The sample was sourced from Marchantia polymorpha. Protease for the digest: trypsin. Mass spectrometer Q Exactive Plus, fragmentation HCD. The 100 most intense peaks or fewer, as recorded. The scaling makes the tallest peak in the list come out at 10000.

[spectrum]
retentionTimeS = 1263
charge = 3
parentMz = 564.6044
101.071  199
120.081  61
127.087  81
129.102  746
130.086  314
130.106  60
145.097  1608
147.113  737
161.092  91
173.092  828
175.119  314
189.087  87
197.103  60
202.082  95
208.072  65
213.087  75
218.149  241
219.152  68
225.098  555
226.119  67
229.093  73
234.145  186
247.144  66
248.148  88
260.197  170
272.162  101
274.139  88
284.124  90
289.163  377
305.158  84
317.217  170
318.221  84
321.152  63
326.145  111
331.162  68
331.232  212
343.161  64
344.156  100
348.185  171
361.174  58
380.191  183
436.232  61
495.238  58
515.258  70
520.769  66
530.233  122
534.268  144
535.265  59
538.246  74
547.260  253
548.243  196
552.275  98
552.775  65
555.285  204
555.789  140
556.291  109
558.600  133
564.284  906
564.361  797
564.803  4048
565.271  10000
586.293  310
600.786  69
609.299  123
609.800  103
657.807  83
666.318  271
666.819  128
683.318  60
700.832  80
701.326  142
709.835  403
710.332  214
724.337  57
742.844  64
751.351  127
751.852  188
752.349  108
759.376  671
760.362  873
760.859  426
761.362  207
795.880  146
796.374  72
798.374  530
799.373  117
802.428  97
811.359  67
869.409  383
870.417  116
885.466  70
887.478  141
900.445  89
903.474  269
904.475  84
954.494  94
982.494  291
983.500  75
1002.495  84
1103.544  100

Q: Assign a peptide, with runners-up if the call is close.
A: {"TATSNNTDKPQWNSK": "very strong"}

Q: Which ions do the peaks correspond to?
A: y_1 = 147.113; y_2 = 234.145; y_3 = 348.185; y_4 = 534.268; y_6 = 759.376; y_6^2 = 380.191; y_7 = 887.478; y_8 = 1002.495; y_9 = 1103.544; y_9^2 = 552.275; y_10^2 = 609.299; y_11^2 = 666.318; y_12^2 = 709.835; y_13^2 = 760.362; y_14^2 = 795.880; b_2 = 173.092; b_3 = 274.139; b_4 = 361.174; y_1-H2O = 129.102; y_1-NH3 = 130.086; y_3-NH3 = 331.162; y_10-NH3^2 = 600.786; y_11-NH3^2 = 657.807; y_12-H2O^2 = 700.832; y_12-NH3^2 = 701.326; y_13-H2O^2 = 751.351; y_13-NH3^2 = 751.852; b_4-H2O = 343.161; a_2 = 145.097; prec-H2O^3 = 558.600; internal-TS-CO = 161.092; internal-TS = 189.087; internal-SN = 202.082; internal-PQ = 226.119; internal-NN = 229.093; imm(Q) = 101.071; y_1-H2O isotope = 130.106; y_9^2 isotope = 552.775; y_10^2 isotope = 609.800; y_11^2 isotope = 666.819; y_12^2 isotope = 710.332; y_13-NH3^2 isotope = 752.349; y_13^2 isotope = 760.859; y_13^2 2nd isotope = 761.362
Probable second peptide in the scan: RSEAAAPDALK, 2+, precursor 564.81. Ions: y_2 = 260.197; y_3 = 331.232; b_5 = 515.258; b_6 = 586.293; b_8 = 798.374; b_9 = 869.409; y_9 = 885.466; b_10 = 982.494